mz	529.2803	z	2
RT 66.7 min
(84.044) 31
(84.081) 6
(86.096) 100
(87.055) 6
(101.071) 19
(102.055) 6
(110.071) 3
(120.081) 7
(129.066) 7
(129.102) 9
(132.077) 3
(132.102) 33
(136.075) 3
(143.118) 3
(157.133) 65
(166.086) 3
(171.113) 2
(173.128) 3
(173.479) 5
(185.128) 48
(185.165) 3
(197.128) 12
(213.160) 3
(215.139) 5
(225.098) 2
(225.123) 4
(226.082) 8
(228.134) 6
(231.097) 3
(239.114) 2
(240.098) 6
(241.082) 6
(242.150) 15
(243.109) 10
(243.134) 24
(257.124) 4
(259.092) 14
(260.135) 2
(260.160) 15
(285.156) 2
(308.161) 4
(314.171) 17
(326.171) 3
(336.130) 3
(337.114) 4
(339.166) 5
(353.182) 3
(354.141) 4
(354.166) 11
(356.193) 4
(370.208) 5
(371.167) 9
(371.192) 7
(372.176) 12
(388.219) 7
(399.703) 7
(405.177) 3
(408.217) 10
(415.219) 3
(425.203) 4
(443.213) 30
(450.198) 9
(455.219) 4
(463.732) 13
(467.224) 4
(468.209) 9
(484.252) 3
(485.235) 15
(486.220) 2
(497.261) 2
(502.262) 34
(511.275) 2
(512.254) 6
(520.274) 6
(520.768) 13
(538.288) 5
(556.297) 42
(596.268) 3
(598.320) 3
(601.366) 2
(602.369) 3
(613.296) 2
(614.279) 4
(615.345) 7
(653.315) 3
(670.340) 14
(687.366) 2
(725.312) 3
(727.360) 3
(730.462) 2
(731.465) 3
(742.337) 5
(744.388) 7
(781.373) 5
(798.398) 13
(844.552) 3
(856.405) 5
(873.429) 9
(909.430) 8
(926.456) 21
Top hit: ALEELNQQL - very strong, 99%
Modifications: none; Theoretical neutral mass: 1056.5451 Da; Bonds covered: 7 of 8; From protein: Coiled-coil domain-containing protein 34 (CCDC34, Q96HJ3); Organism: Homo sapiens; Stretches of unproven order: A1-L2
Annotated peaks: 84.044 (Imm-E-18), 86.096 (Imm-L/I), 87.055 (Imm-N), 101.071 (Imm-Q), 102.055 (Imm-E), 132.102 (y1), 157.133 (a2), 185.128 (b2), 228.134 (int. LN), 231.097 (int. EE-28), 241.082 (int. EE-18), 242.150 (y2-18), 243.109 (int. NQ), 243.134 (y2-17), 257.124 (int. QQ), 259.092 (int. EE), 260.160 (y2), 314.171 (b3), 354.166 (int. LEE-18), 356.193 (int. LNQ), 370.208 (y3-18), 371.167 (int. NQQ), 371.192 (y3-17), 372.176 (int. LEE), 388.219 (y3), 415.219 (a4), 425.203 (b4-18), 443.213 (b4), 484.252 (y4-18), 485.235 (y4-17), 486.220 (int. EELN), 502.262 (y4), 520.274 (p-18(2+)), 520.768 (p-17(2+)), 538.288 (b5-18), 556.297 (b5), 598.320 (y5-17), 615.345 (y5), 653.315 (b6-17), 670.340 (b6), 727.360 (y6-17), 744.388 (y6), 781.373 (b7-17), 798.398 (b7), 856.405 (y7-17), 873.429 (y7), 909.430 (b8-17), 926.456 (b8)

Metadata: In terms of species, the sample is from Homo sapiens. Enzyme: none (no digestion step). Recorded with HCD fragmentation (instrument: Orbitrap Fusion).